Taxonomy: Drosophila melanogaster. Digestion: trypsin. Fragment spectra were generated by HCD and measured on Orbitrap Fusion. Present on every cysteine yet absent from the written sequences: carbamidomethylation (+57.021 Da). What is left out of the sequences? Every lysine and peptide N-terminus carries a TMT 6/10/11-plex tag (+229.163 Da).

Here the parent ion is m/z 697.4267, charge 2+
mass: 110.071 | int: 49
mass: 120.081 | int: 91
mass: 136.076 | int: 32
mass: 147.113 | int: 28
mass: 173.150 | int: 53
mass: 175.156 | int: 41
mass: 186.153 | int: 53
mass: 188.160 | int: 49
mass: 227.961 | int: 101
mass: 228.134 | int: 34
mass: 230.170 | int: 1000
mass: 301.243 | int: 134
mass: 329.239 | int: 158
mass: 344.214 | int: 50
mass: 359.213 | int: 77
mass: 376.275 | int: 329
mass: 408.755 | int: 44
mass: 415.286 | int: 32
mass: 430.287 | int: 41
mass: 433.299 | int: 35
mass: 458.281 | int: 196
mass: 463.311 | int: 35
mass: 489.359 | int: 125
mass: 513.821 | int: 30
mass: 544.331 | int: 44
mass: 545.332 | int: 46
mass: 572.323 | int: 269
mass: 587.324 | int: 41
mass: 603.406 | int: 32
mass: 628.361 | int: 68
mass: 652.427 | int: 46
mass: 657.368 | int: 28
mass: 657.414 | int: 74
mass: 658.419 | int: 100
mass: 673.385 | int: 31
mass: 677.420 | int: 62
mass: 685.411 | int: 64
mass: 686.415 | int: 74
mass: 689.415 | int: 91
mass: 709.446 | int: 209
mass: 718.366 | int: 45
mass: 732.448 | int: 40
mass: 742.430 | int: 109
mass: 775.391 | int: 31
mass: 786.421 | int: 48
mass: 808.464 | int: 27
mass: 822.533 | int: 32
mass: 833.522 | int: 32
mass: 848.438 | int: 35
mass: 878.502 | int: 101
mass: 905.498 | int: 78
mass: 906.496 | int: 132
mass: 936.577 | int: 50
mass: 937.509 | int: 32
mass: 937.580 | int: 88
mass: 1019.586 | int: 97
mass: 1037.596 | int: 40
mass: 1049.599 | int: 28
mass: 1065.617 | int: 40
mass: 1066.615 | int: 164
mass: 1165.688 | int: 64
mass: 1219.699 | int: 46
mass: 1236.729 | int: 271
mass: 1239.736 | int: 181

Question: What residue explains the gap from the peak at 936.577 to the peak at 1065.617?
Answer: Difference 129.040, in line with glutamate (E) (residue mass 129.043).

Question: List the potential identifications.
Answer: VENIGYLK
Probability correct: 99%

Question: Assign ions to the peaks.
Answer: 136.076 (imm. Y), 230.170 (cleaved tag), 301.243 (a(1)), 329.239 (b(1)), 376.275 (y(1)), 430.287 (a(2)), 458.281 (b(2)), 489.359 (y(2)), 544.331 (a(3)), 572.323 (b(3)), 652.427 (y(3)), 657.414 (a(4)), 685.411 (b(4)), 709.446 (y(4)), 742.430 (b(5)), 822.533 (y(5)), 905.498 (b(6)), 936.577 (y(6)), 1065.617 (y(7))

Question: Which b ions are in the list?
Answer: b1, b2, b3, b4, b5 and b6.

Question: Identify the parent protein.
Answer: FI14105p (Cpr49Ag-RA, D4G7G5), residues 74 to 81; number of other genes with the same peptide: 1.

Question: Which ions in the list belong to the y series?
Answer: y1, y2, y3, y4, y5, y6 and y7.